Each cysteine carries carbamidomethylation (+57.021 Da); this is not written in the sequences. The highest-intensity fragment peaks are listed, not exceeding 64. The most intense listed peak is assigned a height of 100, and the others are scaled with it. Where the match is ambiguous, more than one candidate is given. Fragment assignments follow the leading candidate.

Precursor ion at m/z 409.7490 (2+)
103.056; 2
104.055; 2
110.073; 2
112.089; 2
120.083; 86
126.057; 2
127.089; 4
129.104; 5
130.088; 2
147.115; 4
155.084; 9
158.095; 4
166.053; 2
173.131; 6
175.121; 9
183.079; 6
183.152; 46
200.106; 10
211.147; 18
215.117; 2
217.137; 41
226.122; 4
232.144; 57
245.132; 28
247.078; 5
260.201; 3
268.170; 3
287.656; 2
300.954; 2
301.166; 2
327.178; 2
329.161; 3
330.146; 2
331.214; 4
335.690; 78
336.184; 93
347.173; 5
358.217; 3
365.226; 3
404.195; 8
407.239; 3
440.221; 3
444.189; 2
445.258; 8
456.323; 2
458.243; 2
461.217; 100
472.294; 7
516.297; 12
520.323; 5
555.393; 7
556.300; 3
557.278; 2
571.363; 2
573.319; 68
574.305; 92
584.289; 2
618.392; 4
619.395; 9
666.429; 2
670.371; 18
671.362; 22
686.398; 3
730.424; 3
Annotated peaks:
  200.106 b_2
  619.395 y_5
  555.393 y_5-CH4SO
  183.079 b_2-NH3
  520.323 y_4
  129.104 y_1-H2O
  147.115 y_1
  260.201 y_2
  407.239 y_3
  730.424 y_6-NH3
  130.088 y_1-NH3
  104.055 immonium M
  456.323 y_4-CH4SO
Top candidate: AQVLM[Oxidation]LK, 0.90
Modified residues: oxidation on M5; Elemental formula: C36H67N9O10S; Calculated mass: 817.4732 Da; Precursor mass error: +12.6 ppm; Intensity explained: 6%; Bond coverage: 5 of 6; Species: Brochothrix thermosphacta; Measured neutral mass: 817.483 Da; Order taken from the database: A1-Q2

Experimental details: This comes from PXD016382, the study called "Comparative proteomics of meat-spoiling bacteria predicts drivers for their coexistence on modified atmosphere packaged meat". Conditions of this sample: material: bacterial cells; medium: meat simulation medium; time: exponential growth phase. Digestion enzyme: trypsin. For these measurements the instrument was Q Exactive HF-X and fragmentation was done by HCD.